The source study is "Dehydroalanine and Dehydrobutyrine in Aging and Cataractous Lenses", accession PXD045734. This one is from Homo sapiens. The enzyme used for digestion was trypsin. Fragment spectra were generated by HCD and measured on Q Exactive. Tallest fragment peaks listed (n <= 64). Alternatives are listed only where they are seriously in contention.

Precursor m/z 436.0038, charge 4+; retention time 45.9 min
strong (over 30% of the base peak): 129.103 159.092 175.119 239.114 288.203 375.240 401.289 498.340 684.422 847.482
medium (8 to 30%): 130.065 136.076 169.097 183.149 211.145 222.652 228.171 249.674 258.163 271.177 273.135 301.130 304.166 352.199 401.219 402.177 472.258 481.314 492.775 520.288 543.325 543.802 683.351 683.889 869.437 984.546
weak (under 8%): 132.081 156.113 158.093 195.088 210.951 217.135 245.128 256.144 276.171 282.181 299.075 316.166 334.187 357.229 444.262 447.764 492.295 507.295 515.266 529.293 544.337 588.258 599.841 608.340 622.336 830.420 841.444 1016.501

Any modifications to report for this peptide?
No modifications to list.

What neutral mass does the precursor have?
The m/z less the proton mass (1.00728), all multiplied by 4, is 1739.986 Da.

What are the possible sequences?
{"VKFPALTHYWPLIR": 0.98}

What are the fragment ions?
m/z 498.340: y4
m/z 288.203: y2
m/z 401.289: y3
m/z 175.119: y1
m/z 847.482: y6
m/z 684.422: y5
m/z 159.092: imm W
m/z 375.240: b3
m/z 239.114: internal-TH
m/z 228.171: b2
m/z 492.775: y7^2+
m/z 136.076: imm Y
m/z 402.177: internal-THY
m/z 301.130: internal-HY
m/z 249.674: y4^2+
m/z 352.199: internal-LTH
m/z 271.177: y2-NH3
m/z 481.314: y4-NH3
m/z 211.145: b2-NH3
m/z 683.889: y11^2+
m/z 520.288: b9-H2O^2+
m/z 683.351: internal-PALTHY
m/z 543.325: b5
m/z 273.135: internal-HY-CO
m/z 984.546: y7
m/z 169.097: internal-PA
m/z 357.229: b3-H2O
m/z 276.171: internal-KF
m/z 158.093: y1-NH3
m/z 529.293: b9^2+
m/z 599.841: y9^2+
m/z 588.258: internal-THYW
m/z 334.187: internal-LTH-H2O
m/z 622.336: b10^2+
m/z 447.764: b8^2+
m/z 245.128: internal-FP
m/z 282.181: internal-PAL
m/z 316.166: internal-FPA
m/z 444.262: internal-KFPA
m/z 217.135: internal-FP-CO